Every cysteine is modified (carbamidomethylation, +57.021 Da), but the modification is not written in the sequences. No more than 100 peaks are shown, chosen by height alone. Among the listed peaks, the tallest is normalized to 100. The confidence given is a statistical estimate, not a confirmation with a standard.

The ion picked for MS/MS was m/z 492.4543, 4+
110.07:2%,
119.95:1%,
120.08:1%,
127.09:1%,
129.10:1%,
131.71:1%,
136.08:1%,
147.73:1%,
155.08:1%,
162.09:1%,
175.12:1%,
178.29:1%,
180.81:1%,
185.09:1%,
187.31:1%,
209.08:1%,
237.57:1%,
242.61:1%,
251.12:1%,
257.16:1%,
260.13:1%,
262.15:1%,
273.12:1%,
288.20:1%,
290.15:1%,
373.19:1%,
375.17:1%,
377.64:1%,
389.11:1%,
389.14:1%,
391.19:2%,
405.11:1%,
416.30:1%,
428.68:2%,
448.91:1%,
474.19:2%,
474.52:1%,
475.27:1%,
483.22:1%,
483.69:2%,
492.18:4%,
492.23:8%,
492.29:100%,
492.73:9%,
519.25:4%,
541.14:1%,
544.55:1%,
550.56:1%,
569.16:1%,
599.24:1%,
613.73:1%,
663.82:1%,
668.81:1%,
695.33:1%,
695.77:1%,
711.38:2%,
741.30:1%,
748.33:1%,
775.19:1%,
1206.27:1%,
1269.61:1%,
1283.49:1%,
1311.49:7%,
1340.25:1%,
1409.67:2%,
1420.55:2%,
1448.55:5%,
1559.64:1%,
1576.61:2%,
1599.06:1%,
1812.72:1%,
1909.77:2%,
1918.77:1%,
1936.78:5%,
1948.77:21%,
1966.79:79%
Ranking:
1. GPYESGSGHSSGLGHQESR plus a calcium ion in place of two protons (+37.947 Da), site not determined	tentative
Matched peaks: 175.12 = y1 | 262.15 = y2 | 391.19 = y3 | 519.25 = y4 | 260.13 = y4++ | 550.56 = y16+++ | 1812.72 = y17 | 1909.77 = y18 | 155.08 = b2 | 1311.49 = b14 | 1448.55 = b15 | 1576.61 = b16 | 373.19 = y3-H2O | 251.12 = y4-H2O++ | 127.09 = a2 | 290.15 = a3 | 1283.49 = a14 | 1420.55 = a15 | 1966.79 = precursor | 110.07 = immonium H | 136.08 = immonium Y

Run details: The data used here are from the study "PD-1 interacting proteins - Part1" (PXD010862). Material from Mus musculus was analysed. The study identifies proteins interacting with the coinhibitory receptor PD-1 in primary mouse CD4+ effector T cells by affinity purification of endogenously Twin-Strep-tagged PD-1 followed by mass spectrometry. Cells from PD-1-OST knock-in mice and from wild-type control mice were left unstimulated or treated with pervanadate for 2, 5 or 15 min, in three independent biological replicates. Experimental condition: material: CD4+ effector T cells; extract: Strep-Tactin affinity purification of PD-1 complexes. Cleavage enzyme: trypsin. MS instrument: Orbitrap Fusion Lumos. The software merged each recognised isotope cluster into one peak at charge 1.